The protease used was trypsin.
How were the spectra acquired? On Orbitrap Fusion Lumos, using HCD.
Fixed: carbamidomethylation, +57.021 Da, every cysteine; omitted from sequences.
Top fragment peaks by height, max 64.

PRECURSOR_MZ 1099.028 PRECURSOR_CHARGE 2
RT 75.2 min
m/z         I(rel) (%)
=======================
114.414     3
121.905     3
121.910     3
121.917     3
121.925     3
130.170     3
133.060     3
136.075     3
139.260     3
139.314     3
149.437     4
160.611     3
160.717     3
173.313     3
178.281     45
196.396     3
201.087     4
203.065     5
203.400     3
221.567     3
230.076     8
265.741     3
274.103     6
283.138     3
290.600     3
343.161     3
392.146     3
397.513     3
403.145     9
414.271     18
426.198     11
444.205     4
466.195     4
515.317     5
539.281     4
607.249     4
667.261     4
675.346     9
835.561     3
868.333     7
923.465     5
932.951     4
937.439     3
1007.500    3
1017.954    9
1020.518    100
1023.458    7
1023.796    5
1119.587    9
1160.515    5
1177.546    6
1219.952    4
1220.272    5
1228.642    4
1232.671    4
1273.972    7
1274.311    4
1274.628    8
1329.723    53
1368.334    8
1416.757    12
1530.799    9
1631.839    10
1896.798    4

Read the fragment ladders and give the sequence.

With m/z 1099.028 and charge 2+, the precursor has a neutral mass of 2196.041 Da.

y ladder (C-terminus first), start = water + proton (19.018):
y? 414.271: +395.253 = an unread stretch
y? 515.317: +101.046 = T
y? 675.346: +160.029 = C(+57.02)
y? 923.465: +248.119 = a gap that may be F + T (this step gives no order)
y? 1020.518: +97.053 = P
y? 1119.587: +99.069 = V
y? 1232.671: +113.084 = L/I
y? 1329.723: +97.052 = P
y? 1416.757: +87.034 = S
y? 1530.799: +114.042 = N
y? 1631.839: +101.040 = T
Delta mass, final y ion to intact peptide (MH+): 565.21 = an unread stretch

b series, reading in from the N-terminus, initial value a proton (1.007):
b2 203.065: +202.058 = a gap that may be A + M, or D + S (this step gives no order)
b3 274.103: +71.038 = A
b4 403.145: +129.042 = E
b6 667.261: +264.116 = a gap that may be T + Y (this step gives no order)
b8 868.333: +201.072 = a gap that may be N + S (this step gives no order)
b? 1177.546: +309.213 = an unread stretch

Given the precursor mass, the b ion at 403.145 and the y ion at 1631.839 break bonds that are 163.07 apart: Y

Result: <gap 202.058>AEYTNSPLVP<gap 248.119>CT<gap 395.253>, incomplete where a mass is shown. L = Leu or Ile.

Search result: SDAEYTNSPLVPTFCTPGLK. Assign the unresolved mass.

- SD: calculated 202.059, observed 202.058
- TF: calculated 248.116, observed 248.119
- PGLK: calculated 395.253, observed 395.253
The whole peptide comes to 2196.041 Da, against 2196.041 measured.

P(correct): 0.99
Identified fragments: y4 at 414.271; y5 +T at 515.317; y6 +C at 675.346; y8 +TF at 923.465; y9 +P at 1020.518; y10 +V at 1119.587; y11 +L at 1232.671; y12 +P at 1329.723; y13 +S at 1416.757; y14 +N at 1530.799; y15 +T at 1631.839; b2 +SD at 203.065; b3 +A at 274.103; b4 +E at 403.145; b6 +YT at 667.261; b8 +NS at 868.333; b11 +PLV at 1177.546; b11-NH3 at 1160.515; int(AE) at 201.087; int(YTNS) at 466.195; Y immonium at 136.075